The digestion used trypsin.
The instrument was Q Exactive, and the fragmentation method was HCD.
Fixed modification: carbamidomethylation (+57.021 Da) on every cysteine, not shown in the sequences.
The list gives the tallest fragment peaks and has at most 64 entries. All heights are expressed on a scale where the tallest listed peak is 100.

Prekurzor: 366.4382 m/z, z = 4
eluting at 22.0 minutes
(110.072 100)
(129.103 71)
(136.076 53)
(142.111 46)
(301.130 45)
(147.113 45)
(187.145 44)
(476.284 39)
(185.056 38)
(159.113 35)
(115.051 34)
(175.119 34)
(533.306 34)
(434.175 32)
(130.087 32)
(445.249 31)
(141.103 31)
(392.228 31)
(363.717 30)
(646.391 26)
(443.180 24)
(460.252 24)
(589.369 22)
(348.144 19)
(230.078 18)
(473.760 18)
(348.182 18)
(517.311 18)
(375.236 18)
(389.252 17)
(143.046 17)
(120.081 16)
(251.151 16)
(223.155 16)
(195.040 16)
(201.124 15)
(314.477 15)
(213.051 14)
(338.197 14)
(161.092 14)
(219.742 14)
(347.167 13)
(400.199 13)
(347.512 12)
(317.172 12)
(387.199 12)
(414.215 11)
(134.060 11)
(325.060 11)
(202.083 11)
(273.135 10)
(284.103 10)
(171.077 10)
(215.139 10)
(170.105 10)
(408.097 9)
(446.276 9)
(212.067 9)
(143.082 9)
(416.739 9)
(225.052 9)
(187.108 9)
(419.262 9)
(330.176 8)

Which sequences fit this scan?
DNTSVYHISGK[GG]K 0.99

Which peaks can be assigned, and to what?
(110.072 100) [Imm-H]
(129.103 71) [y(1)-H2O]
(136.076 53) [Imm-Y]
(142.111 46) [unknown]
(301.130 45) [unknown]
(147.113 45) [y(1)]
(187.145 44) [unknown]
(476.284 39) [unknown]
(185.056 38) [unknown]
(159.113 35) [unknown]
(115.051 34) [unknown]
(175.119 34) [unknown]
(533.306 34) [y(4)]
(434.175 32) [unknown]
(130.087 32) [y(1)-NH3]
(445.249 31) [unknown]
(141.103 31) [unknown]
(392.228 31) [y(6) 2+]
(363.717 30) [unknown]
(646.391 26) [y(5)]
(443.180 24) [unknown]
(460.252 24) [unknown]
(589.369 22) [unknown]
(348.144 19) [unknown]
(230.078 18) [b(2)]
(473.760 18) [y(7) 2+]
(348.182 18) [unknown]
(517.311 18) [unknown]
(375.236 18) [unknown]
(389.252 17) [y(2)]
(143.046 17) [unknown]
(120.081 16) [unknown]
(251.151 16) [unknown]
(223.155 16) [unknown]
(195.040 16) [unknown]
(201.124 15) [unknown]
(314.477 15) [unknown]
(213.051 14) [b(2)-NH3]
(338.197 14) [unknown]
(161.092 14) [unknown]
(219.742 14) [unknown]
(347.167 13) [unknown]
(400.199 13) [int(VYH)]
(347.512 12) [unknown]
(317.172 12) [unknown]
(387.199 12) [int(SGK[GG])]
(414.215 11) [int(YHI)]
(134.060 11) [unknown]
(325.060 11) [unknown]
(202.083 11) [a(2)]
(273.135 10) [unknown]
(284.103 10) [unknown]
(171.077 10) [unknown]
(215.139 10) [unknown]
(170.105 10) [unknown]
(408.097 9) [unknown]
(446.276 9) [y(3)]
(212.067 9) [b(2)-H2O]
(143.082 9) [unknown]
(416.739 9) [unknown]
(225.052 9) [unknown]
(187.108 9) [unknown]
(419.262 9) [unknown]
(330.176 8) [unknown]